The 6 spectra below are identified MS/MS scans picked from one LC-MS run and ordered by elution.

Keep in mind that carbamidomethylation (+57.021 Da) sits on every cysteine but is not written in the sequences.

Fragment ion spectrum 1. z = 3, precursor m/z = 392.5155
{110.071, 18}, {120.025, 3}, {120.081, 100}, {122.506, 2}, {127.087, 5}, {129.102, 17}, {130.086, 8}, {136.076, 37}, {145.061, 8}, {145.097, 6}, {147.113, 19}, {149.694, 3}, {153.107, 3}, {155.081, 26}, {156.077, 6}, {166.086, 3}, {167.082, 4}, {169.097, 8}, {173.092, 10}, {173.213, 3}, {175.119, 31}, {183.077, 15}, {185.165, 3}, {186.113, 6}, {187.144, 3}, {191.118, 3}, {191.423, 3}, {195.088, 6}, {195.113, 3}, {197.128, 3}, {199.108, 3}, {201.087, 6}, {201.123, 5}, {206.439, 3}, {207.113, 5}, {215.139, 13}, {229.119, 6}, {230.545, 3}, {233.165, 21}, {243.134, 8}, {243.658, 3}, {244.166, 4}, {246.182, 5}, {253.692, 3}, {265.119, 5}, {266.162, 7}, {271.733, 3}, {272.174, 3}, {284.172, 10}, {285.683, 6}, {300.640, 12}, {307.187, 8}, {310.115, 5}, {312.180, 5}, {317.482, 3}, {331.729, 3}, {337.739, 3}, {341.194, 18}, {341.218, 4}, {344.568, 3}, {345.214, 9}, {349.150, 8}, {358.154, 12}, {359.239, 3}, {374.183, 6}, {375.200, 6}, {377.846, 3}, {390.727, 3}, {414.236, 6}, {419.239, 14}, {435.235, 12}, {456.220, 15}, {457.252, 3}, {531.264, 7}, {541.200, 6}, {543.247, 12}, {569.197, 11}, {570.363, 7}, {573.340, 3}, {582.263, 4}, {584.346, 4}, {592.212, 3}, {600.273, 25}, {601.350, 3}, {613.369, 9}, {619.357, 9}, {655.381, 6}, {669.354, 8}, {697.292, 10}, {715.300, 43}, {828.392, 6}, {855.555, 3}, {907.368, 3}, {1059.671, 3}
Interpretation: EAFLN[Deamidated]GSDGHK [firm]
Modifications: deamidation on N5; Calculated mass: 1174.5255 Da; Protein: Cell adhesion molecule 4 (CADM4, Q8NFZ8); Position in protein: 371-381
Fragment assignments: 147.113 = y1+, 284.172 = y2+, 341.194 = y3+, 456.220 = y4+, 543.247 = y5+, 600.273 = y6+, 300.640 = y6++, 715.300 = y7+, 358.154 = y7++, 828.392 = y8+, 201.087 = b2+, 129.102 = y1-H2O+, 130.086 = y1-NH3+, 266.162 = y2-H2O+, 582.263 = y6-H2O+, 697.292 = y7-H2O+, 349.150 = y7-H2O++, 183.077 = b2-H2O+, 173.092 = a2+, 145.061 = internal GS, 195.088 = internal GH, 201.123 = internal LN[Deamidated]-CO, 229.119 = internal LN[Deamidated], 310.115 = internal DGH, 110.071 = H immonium, 120.081 = F immonium

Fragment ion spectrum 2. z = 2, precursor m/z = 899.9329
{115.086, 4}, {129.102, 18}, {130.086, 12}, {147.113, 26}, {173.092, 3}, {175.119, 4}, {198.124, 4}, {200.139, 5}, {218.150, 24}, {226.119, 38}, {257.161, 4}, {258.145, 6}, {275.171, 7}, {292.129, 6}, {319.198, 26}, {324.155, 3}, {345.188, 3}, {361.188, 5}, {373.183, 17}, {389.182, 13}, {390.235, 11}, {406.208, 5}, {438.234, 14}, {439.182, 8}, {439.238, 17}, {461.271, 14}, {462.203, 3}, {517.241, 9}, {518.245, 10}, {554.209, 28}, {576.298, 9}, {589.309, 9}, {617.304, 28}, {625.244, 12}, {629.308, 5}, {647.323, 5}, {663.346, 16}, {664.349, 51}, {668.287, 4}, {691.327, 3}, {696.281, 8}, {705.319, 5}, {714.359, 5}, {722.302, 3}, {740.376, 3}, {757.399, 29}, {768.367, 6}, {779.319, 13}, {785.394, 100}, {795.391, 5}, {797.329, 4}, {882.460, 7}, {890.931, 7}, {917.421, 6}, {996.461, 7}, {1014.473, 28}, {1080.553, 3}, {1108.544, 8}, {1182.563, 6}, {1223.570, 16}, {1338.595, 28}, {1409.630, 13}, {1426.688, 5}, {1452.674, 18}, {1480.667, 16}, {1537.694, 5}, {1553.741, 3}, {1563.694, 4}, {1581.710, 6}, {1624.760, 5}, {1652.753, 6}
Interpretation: RSEPFPAPPEDDAATAK [firm]
Modifications: none; Calculated mass: 1797.8533 Da; Protein: Katanin p80 WD40 repeat-containing subunit B1 (KATNB1, Q9BVA0); Position in protein: 399-415
Fragment assignments: 147.113 = y1+, 218.150 = y2+, 319.198 = y3+, 390.235 = y4+, 461.271 = y5+, 576.298 = y6+, 691.327 = y7+, 917.421 = y9+, 1014.473 = y10+, 1182.563 = y12+, 1426.688 = y14+, 373.183 = b3+, 617.304 = b5+, 714.359 = b6+, 785.394 = b7+, 1108.544 = b10+, 1223.570 = b11+, 1338.595 = b12+, 1409.630 = b13+, 705.319 = b13++, 1480.667 = b14+, 1581.710 = b15+, 1652.753 = b16+, 129.102 = y1-H2O+, 130.086 = y1-NH3+, 200.139 = y2-H2O+, 996.461 = y10-H2O+, 1624.760 = y16-H2O+, 768.367 = b7-NH3+, 1563.694 = b15-H2O+, 345.188 = a3+, 589.309 = a5+, 757.399 = a7+, 1080.553 = a10+, 1452.674 = a14+, 890.931 = p-H2O++, 173.092 = internal AT, 324.155 = internal PPE, 439.182 = internal PPED, 554.209 = internal PPEDD, 625.244 = internal PPEDDA

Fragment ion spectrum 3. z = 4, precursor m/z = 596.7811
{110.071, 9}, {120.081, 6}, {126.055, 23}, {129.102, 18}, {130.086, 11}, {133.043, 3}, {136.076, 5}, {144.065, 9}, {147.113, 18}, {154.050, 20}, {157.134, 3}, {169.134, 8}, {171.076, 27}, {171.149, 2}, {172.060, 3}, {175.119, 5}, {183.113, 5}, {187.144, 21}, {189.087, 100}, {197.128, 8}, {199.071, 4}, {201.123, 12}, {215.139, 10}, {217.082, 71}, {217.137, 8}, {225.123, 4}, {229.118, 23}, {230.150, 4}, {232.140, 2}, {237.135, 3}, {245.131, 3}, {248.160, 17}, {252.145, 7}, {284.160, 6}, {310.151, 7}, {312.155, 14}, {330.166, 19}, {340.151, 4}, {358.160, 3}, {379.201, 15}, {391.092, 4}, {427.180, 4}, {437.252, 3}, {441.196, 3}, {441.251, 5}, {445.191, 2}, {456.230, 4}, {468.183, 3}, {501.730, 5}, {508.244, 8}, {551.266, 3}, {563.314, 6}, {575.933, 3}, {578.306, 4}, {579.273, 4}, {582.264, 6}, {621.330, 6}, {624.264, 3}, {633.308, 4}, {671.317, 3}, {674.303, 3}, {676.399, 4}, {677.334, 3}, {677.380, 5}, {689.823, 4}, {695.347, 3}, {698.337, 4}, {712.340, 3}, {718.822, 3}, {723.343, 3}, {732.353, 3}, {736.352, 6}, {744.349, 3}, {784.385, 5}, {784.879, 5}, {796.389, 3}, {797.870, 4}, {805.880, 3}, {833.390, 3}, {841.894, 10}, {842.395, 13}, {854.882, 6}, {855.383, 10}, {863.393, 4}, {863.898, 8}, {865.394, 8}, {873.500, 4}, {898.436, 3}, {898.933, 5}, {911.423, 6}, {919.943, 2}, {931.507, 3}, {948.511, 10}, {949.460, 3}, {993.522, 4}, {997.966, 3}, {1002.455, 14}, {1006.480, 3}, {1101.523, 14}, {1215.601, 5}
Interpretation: SELDTIDSQ[Deamidated]HRVHEDIEMTK [good]; else SELDTIDSQHR[Deamidated]VHEDIEMTK [speculative]
The site of the modification is ambiguous.
Modifications: deamidation on Q9; Calculated mass: 2383.0962 Da; Protein: Excitatory amino acid transporter 2 (SLC1A2, P43004); Position in protein: 499-518
Fragment assignments (first sequence): 147.113 = y1+, 248.160 = y2+, 379.201 = y3+, 508.244 = y4+, 621.330 = y5+, 736.352 = y6+, 865.394 = y7+, 1002.455 = y8+, 501.730 = y8++, 1101.523 = y9+, 551.266 = y9++, 805.880 = y13++, 863.393 = y14++, 575.933 = y14+++, 919.943 = y15++, 723.343 = y18+++, 217.082 = b2+, 330.166 = b3+, 445.191 = b4+, 129.102 = y1-H2O+, 130.086 = y1-NH3+, 230.150 = y2-H2O+, 854.882 = y14-NH3++, 911.423 = y15-NH3++, 199.071 = b2-H2O+, 312.155 = b3-H2O+, 427.180 = b4-H2O+, 189.087 = a2+, 187.144 = internal TI-CO, 197.128 = internal TI-H2O, 201.123 = internal LD-CO, 215.139 = internal TI, 229.118 = internal LD, 237.135 = internal VH, 340.151 = internal ELD-H2O, 358.160 = internal ELD, 110.071 = H immonium, 855.383 = y14-NH3++ iso1, 863.898 = y14++ iso1

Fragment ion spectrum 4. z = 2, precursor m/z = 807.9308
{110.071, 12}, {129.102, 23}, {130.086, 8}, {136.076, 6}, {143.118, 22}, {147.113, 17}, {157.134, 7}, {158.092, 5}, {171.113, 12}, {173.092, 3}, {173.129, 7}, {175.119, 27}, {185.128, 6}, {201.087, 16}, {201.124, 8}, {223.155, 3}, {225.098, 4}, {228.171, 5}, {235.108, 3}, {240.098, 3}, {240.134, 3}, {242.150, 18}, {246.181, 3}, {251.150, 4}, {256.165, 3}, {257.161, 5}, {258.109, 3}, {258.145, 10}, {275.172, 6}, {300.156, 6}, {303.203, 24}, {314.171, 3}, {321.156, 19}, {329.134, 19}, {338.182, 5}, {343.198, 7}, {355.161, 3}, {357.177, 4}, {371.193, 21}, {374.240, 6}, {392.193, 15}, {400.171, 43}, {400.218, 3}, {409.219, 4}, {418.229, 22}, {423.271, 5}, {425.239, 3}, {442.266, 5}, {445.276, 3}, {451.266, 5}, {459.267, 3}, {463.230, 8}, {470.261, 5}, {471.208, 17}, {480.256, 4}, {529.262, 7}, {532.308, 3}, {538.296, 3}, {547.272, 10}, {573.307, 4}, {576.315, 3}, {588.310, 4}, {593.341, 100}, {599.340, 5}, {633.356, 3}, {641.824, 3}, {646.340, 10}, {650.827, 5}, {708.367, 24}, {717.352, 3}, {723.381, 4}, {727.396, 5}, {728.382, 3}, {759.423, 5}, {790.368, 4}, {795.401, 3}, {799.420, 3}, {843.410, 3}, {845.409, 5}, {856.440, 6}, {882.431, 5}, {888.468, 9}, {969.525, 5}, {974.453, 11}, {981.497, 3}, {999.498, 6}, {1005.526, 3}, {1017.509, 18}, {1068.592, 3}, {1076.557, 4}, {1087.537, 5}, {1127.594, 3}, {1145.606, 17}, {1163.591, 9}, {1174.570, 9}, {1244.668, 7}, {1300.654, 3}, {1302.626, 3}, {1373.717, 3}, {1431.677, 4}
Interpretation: GIAEVKEEIVEN[Deamidated]GVK [firm]
Modifications: deamidation on N12; Calculated mass: 1613.8512 Da; Protein: P2X purinoceptor 7 (P2RX7, Q99572); Position in protein: 67-81
Fragment assignments: 147.113 = y1+, 246.181 = y2+, 303.203 = y3+, 418.229 = y4+, 547.272 = y5+, 646.340 = y6+, 759.423 = y7+, 888.468 = y8+, 1017.509 = y9+, 1145.606 = y10+, 573.307 = y10++, 1244.668 = y11+, 1373.717 = y12+, 171.113 = b2+, 242.150 = b3+, 371.193 = b4+, 470.261 = b5+, 727.396 = b7+, 856.440 = b8+, 969.525 = b9+, 1068.592 = b10+, 129.102 = y1-H2O+, 130.086 = y1-NH3+, 228.171 = y2-H2O+, 400.218 = y4-H2O+, 529.262 = y5-H2O+, 999.498 = y9-H2O+, 1127.594 = y10-H2O+, 143.118 = a2+, 343.198 = a4+, 442.266 = a5+, 799.420 = p-NH3++, 300.156 = internal AEV, 314.171 = internal IAE

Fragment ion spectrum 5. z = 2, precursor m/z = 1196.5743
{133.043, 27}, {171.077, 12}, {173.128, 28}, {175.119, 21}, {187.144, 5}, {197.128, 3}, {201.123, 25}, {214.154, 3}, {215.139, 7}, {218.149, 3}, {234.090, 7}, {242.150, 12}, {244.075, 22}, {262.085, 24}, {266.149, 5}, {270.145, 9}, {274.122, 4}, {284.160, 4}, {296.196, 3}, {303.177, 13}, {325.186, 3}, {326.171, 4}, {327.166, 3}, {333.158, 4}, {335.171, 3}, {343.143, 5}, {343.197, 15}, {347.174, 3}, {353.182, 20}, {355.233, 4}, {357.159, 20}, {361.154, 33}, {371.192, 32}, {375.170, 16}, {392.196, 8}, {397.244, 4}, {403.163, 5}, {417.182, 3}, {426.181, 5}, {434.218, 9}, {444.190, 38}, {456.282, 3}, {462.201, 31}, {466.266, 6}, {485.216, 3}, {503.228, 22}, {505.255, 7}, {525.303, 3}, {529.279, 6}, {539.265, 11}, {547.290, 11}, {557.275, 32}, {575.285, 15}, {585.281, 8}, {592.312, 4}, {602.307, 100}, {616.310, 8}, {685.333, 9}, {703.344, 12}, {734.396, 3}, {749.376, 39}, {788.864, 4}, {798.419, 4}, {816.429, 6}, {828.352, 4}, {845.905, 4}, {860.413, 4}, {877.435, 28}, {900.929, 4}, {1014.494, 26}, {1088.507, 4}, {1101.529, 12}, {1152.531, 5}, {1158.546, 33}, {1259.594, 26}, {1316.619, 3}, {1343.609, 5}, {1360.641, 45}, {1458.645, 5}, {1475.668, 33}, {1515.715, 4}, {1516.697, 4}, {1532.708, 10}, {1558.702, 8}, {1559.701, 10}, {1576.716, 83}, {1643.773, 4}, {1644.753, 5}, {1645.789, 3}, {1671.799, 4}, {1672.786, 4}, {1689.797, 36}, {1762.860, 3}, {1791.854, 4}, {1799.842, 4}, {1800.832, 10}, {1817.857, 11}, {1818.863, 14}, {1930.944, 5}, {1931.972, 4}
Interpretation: SICTLQITDTTGSHQFPAMQR [firm]
Modifications: only the fixed ones; Calculated mass: 2391.1311 Da; Protein: GTP-binding protein Di-Ras2 (DIRAS2, Q96HU8); Position in protein: 53-73
Fragment assignments: 175.119 = y1+, 303.177 = y2+, 434.218 = y3+, 505.255 = y4+, 602.307 = y5+, 749.376 = y6+, 877.435 = y7+, 1014.494 = y8+, 1101.529 = y9+, 1158.546 = y10+, 1259.594 = y11+, 1360.641 = y12+, 1475.668 = y13+, 1576.716 = y14+, 788.864 = y14++, 1689.797 = y15+, 1817.857 = y16+, 1930.944 = y17+, 201.123 = b2+, 361.154 = b3+, 462.201 = b4+, 575.285 = b5+, 703.344 = b6+, 816.429 = b7+, 1515.715 = b14+, 1643.773 = b15+, 585.281 = y5-NH3+, 860.413 = y7-NH3+, 1343.609 = y12-NH3+, 1458.645 = y13-NH3+, 1558.702 = y14-H2O+, 1559.701 = y14-NH3+, 1671.799 = y15-H2O+, 1672.786 = y15-NH3+, 1799.842 = y16-H2O+, 1800.832 = y16-NH3+, 343.143 = b3-H2O+, 444.190 = b4-H2O+, 557.275 = b5-H2O+, 685.333 = b6-H2O+, 798.419 = b7-H2O+, 173.128 = a2+, 333.158 = a3+, 547.290 = a5+, 187.144 = internal TL-CO, 197.128 = internal TL-H2O, 214.154 = internal LQ-CO, 215.139 = internal TL, 234.090 = internal CT-CO, 242.150 = internal LQ, 244.075 = internal CT-H2O, 262.085 = internal CT, 274.122 = internal IC, 325.186 = internal TLQ-H2O, 343.197 = internal TLQ, 355.233 = internal LQI, 357.159 = internal ICT-H2O, 375.170 = internal ICT, 456.282 = internal TLQI, 503.228 = internal CTLQ, 133.043 = C(cam) immonium, 1818.863 = y16+ iso1

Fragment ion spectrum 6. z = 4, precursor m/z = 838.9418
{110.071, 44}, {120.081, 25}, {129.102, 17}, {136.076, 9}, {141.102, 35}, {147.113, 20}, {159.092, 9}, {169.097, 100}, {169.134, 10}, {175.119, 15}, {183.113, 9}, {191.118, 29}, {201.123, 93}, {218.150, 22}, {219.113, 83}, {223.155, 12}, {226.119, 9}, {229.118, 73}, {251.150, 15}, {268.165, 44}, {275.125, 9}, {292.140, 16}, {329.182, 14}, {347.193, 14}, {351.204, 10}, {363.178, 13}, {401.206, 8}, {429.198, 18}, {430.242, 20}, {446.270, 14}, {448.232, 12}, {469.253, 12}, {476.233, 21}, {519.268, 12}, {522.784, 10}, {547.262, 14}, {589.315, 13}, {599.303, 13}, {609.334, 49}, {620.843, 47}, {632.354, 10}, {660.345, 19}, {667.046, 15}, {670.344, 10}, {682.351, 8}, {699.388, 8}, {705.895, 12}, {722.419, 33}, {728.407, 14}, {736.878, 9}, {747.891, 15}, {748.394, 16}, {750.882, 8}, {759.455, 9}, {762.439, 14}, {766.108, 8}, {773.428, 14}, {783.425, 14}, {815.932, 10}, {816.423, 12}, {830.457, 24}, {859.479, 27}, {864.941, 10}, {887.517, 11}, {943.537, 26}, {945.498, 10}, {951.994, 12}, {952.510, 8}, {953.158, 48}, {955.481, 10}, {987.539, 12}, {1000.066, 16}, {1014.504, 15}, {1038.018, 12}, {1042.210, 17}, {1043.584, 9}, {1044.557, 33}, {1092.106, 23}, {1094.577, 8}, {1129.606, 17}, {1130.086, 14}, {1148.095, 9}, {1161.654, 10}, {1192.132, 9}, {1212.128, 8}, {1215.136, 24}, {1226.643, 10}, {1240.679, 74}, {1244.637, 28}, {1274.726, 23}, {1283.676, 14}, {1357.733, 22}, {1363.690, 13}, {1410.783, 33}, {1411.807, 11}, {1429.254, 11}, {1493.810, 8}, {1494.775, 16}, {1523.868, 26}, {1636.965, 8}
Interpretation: VEPAVPGHHGLALGN[Deamidated]SALHHLDALDQLLEEAK [good]
Modifications: deamidation on N15; Calculated mass: 3351.7212 Da; Protein: ADP-ribosylation factor-binding protein GGA3 (GGA3, Q9NZ52); Position in protein: 496-527
Fragment assignments: 147.113 = y1+, 218.150 = y2+, 347.193 = y3+, 476.233 = y4+, 589.315 = y5+, 830.457 = y7+, 945.498 = y8+, 1129.606 = y10+, 1244.637 = y11+, 1357.733 = y12+, 1494.775 = y13+, 747.891 = y13++, 816.423 = y14++, 951.994 = y17++, 1038.018 = y19++, 1130.086 = y21++, 1215.136 = y23++, 1283.676 = y24++, 1429.254 = y27++, 953.158 = y27+++, 1042.210 = y30+++, 229.118 = b2+, 1094.577 = b11+, 1148.095 = b23++, 129.102 = y1-H2O+, 329.182 = y3-H2O+, 1226.643 = y11-H2O+, 201.123 = a2+, 268.165 = internal PAV, 292.140 = internal PGH, 429.198 = internal PGHH, 599.303 = internal PGHHGL, 110.071 = H immonium, 748.394 = y13++ iso1

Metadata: The sample derives from Homo sapiens. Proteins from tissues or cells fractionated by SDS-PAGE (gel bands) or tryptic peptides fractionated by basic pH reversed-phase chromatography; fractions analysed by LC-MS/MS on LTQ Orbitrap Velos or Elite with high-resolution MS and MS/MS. The enzyme used for digestion was trypsin. Fragmentation was done with HCD.